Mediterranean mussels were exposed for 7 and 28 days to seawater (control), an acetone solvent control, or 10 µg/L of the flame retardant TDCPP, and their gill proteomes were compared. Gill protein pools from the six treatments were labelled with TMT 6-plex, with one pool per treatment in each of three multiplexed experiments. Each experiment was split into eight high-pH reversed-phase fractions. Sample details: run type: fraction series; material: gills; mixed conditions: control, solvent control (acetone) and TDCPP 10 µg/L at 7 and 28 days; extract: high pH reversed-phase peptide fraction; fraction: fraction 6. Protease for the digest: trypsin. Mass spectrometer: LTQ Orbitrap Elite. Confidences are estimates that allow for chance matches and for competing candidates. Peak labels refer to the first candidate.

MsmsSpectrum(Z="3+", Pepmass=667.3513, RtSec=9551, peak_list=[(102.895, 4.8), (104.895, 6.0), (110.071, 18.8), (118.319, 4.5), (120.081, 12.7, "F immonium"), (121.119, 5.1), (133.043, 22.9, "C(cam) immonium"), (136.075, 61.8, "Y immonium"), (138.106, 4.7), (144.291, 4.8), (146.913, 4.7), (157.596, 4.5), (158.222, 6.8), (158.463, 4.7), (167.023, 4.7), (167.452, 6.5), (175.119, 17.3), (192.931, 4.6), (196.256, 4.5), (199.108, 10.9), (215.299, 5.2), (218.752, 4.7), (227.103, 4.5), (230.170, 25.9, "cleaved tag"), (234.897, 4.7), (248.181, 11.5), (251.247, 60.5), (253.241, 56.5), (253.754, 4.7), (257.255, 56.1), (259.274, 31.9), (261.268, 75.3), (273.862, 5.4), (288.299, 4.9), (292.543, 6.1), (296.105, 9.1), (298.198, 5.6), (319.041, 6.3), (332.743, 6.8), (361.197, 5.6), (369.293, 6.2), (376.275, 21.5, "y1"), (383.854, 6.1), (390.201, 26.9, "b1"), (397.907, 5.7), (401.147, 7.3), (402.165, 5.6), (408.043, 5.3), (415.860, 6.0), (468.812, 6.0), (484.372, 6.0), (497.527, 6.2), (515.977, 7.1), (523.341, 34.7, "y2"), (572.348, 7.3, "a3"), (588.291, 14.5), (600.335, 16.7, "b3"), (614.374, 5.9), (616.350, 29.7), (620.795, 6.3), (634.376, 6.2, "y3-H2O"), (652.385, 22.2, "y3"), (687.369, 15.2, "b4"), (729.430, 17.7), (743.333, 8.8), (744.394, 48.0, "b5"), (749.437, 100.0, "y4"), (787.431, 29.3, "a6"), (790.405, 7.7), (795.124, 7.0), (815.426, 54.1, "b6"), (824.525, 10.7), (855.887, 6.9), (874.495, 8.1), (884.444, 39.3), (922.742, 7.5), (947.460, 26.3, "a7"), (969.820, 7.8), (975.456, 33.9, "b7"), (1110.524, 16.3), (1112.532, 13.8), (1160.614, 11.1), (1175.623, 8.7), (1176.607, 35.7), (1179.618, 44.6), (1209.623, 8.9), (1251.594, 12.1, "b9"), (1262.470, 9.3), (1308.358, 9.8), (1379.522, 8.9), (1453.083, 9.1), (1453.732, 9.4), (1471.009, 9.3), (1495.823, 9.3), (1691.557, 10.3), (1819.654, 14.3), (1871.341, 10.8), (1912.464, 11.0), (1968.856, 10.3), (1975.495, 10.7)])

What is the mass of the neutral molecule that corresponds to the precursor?
1999.032 Da, the result of (m/z minus 1.00728) times 3.

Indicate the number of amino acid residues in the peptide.
Length: 13 residues.

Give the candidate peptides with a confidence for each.
(tmt)-C(cam)PLSGAC(cam)YLPEFK(tmt)
Confidence: very strong

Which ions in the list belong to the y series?
y1, y2, y3 and y4.

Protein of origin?
Coatomer subunit alpha (MGAL_10B085042, A0A8B6EAM9), residues 1186 to 1198.